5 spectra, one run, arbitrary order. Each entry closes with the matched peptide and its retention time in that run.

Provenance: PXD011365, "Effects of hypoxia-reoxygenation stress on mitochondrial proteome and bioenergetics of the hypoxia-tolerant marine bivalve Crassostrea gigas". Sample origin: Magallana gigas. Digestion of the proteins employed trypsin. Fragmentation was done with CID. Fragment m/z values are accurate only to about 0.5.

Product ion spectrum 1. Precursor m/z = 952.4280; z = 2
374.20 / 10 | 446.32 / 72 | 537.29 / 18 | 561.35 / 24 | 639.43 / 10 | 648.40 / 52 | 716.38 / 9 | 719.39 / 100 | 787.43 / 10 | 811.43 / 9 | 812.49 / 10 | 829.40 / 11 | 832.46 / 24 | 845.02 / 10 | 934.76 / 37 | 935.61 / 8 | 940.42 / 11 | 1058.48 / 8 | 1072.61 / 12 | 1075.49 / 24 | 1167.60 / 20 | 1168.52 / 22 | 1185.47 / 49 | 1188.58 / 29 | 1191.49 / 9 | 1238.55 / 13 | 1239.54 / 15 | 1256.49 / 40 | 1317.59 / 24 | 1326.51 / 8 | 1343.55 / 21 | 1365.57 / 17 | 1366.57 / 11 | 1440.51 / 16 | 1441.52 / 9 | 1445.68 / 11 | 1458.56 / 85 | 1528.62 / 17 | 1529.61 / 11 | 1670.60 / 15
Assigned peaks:
| m/z | ion |
|---|---|
| 446.32 | y4 |
| 561.35 | y5 |
| 648.40 | y6 |
| 719.39 | y7 |
| 832.46 | y8 |
| 1075.49 | y10 |
| 1188.58 | y11 |
| 1317.59 | y12 |
| 1445.68 | y13 |
| 787.43 | y14^2+ |
| 845.02 | y15^2+ |
| 716.38 | b6 |
| 829.40 | b7 |
| 1072.61 | b9 |
| 1185.47 | b10 |
| 1256.49 | b11 |
| 1343.55 | b12 |
| 1458.56 | b13 |
| 1670.60 | b15 |
| 1058.48 | y10-NH3 |
| 811.43 | b7-H2O |
| 812.49 | b7-NH3 |
| 940.42 | b8-NH3 |
| 1167.60 | b10-H2O |
| 1168.52 | b10-NH3 |
| 1238.55 | b11-H2O |
| 1239.54 | b11-NH3 |
| 1326.51 | b12-NH3 |
| 1440.51 | b13-H2O |
| 1441.52 | b13-H2O 13C |
Assignment: NTDQQELQDIASDPDSK, probability 99%
Eluted at 43.6 min

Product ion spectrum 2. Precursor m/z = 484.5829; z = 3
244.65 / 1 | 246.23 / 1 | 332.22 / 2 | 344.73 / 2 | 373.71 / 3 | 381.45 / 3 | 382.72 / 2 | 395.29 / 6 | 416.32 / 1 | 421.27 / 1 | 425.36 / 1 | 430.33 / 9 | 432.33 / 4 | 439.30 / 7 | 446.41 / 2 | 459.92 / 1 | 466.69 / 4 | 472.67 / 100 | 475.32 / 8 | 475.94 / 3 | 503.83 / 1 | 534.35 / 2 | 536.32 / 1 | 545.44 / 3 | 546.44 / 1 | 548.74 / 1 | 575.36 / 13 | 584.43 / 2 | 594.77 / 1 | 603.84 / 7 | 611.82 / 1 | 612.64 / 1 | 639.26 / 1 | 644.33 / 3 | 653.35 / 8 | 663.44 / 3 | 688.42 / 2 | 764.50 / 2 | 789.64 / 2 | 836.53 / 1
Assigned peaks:
| m/z | ion |
|---|---|
| 575.36 | y5 |
| 688.42 | y6 |
| 789.64 | y7 |
| 395.29 | y7^2+ |
| 663.44 | b6 |
| 764.50 | b7 |
| 439.30 | b8^2+ |
| 603.84 | b11^2+ |
| 653.35 | b12^2+ |
| 430.33 | b8-H2O^2+ |
Assignment: EHAPVETLEEAVK, probability 99%
Eluted at 46.0 min

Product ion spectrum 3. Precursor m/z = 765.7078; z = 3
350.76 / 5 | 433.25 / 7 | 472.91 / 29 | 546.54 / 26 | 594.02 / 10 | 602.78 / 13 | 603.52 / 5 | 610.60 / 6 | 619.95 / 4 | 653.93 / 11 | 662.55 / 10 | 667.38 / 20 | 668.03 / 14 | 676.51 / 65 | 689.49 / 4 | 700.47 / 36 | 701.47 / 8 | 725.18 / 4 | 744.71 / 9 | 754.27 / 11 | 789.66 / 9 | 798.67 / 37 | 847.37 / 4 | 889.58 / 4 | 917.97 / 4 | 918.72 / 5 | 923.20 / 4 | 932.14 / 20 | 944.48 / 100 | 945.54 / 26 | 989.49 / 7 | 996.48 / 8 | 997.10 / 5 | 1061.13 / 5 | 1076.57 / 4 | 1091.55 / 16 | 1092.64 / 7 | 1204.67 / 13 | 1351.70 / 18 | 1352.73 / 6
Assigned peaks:
| m/z | ion |
|---|---|
| 433.25 | y3 |
| 700.47 | y6 |
| 350.76 | y6^2+ |
| 847.37 | y7 |
| 944.48 | y8 |
| 472.91 | y8^2+ |
| 1091.55 | y9 |
| 546.54 | y9^2+ |
| 610.60 | y10^2+ |
| 653.93 | y11^2+ |
| 689.49 | y12^2+ |
| 989.49 | b9 |
| 1076.57 | b10 |
| 1204.67 | b11 |
| 602.78 | b11^2+ |
| 1351.70 | b12 |
| 676.51 | b12^2+ |
| 725.18 | b13^2+ |
| 798.67 | b14^2+ |
| 932.14 | b17^2+ |
| 996.48 | b18^2+ |
| 1061.13 | b19^2+ |
| 594.02 | b11-H2O^2+ |
| 789.66 | b14-H2O^2+ |
| 923.20 | b17-H2O^2+ |
| 667.38 | b6-NH3 or b12-H2O^2+ |
| 701.47 | y6 13C |
| 945.54 | y8 13C |
| 1092.64 | y9 13C |
| 1352.73 | b12 13C |
Assignment: LRGEVESFASQFPM[Oxidation]PGLEER, probability 99%
Eluted at 59.4 min

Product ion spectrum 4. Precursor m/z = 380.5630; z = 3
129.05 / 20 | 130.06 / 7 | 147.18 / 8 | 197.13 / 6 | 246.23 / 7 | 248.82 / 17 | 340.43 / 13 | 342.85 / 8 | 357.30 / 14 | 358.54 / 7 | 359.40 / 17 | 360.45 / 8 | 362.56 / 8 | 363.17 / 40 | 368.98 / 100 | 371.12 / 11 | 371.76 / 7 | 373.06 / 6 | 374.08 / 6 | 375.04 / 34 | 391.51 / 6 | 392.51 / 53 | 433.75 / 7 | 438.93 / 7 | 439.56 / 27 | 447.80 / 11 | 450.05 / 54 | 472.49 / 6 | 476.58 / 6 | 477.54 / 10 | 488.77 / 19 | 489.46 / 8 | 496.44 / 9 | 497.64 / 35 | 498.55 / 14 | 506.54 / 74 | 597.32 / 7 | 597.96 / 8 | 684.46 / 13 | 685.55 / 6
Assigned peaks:
| m/z | ion |
|---|---|
| 147.18 | y1 |
| 246.23 | y2 |
| 359.40 | y3 |
| 496.44 | y4 |
| 248.82 | y4^2+ |
| 597.32 | y5 |
| 684.46 | y6 |
| 342.85 | y6^2+ |
| 392.51 | y7^2+ |
| 450.05 | y8^2+ |
| 506.54 | y9^2+ |
| 357.30 | b3 |
| 391.51 | b7^2+ |
| 447.80 | b8^2+ |
| 497.64 | b9^2+ |
| 438.93 | b8-H2O^2+ |
| 685.55 | y6 13C |
Assignment: KIDVSTHLVK, probability 99%
Eluted at 25.7 min

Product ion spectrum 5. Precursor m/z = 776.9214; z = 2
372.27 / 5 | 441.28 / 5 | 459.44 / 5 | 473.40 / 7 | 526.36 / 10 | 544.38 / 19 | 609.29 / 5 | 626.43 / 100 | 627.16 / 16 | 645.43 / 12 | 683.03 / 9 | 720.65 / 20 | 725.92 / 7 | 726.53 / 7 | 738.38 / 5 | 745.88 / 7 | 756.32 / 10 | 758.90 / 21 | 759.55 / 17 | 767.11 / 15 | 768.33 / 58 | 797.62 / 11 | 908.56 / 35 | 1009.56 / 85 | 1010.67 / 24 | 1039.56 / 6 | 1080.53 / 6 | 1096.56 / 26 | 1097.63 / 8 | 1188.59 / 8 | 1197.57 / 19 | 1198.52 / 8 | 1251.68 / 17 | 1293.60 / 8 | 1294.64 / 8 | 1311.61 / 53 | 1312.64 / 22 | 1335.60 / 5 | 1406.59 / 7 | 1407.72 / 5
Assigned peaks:
| m/z | ion |
|---|---|
| 726.53 | y6 |
| 797.62 | y7 |
| 1009.56 | y9 |
| 1096.56 | y10 |
| 1197.57 | y11 |
| 1311.61 | y12 |
| 720.65 | y13^2+ |
| 544.38 | b5 |
| 756.32 | b7 |
| 1188.59 | b11 |
| 1335.60 | b12 |
| 1406.59 | b13 |
| 1293.60 | y12-H2O |
| 526.36 | b5-H2O |
| 738.38 | b7-H2O |
| 768.33 | parent-H2O^2+ |
| 1010.67 | y9 13C |
| 1097.63 | y10 13C |
| 1198.52 | y11 13C |
| 1312.64 | y12 13C |
| 1407.72 | b13 13C |
Assignment: IKNTSPDATFIFAK, probability 99%
Eluted at 46.7 min